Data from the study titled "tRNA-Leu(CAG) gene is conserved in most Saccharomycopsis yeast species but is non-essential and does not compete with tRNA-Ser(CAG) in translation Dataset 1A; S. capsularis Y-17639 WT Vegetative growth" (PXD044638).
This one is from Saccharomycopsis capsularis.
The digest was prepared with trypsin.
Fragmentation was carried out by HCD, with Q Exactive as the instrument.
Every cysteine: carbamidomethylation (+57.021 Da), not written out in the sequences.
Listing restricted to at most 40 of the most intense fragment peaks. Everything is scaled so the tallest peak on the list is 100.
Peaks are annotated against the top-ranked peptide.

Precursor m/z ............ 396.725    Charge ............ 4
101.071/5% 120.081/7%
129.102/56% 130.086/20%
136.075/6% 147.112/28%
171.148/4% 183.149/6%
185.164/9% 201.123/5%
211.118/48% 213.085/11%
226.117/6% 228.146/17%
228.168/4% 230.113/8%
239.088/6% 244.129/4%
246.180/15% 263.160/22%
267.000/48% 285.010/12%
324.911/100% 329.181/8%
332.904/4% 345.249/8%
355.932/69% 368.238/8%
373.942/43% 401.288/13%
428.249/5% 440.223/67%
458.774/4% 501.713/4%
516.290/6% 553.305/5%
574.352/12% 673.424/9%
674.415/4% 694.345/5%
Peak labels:
- y1 +K, 147.112
- y2 +V, 246.180
- y3 +V, 345.249
- y5 +TQ, 574.352
- y6 +V, 673.424
- y8 2+ +DK, 458.774
- y9 2+ +D, 516.290
- b2 +AR, 228.146
- b4 +PD, 440.223
- b5 +I, 553.305
- y1-H2O, 129.102
- y1-NH3, 130.086
- y2-H2O, 228.168
- b2-NH3, 211.118
- VTQ internal, 329.181
- VTQV internal, 428.249
- imm. Q, 101.071
Peptide matches:
- ARPDIDDKVTQVVK, secure
Backbone bonds with an ion: 9 of 13 | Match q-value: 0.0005 | Protein match: ATP synthase subunit d, mitochondrial (DASC09_022570, A0AAV5QJF3) | Position in protein: 141-154 | Observed mass: 1582.871 Da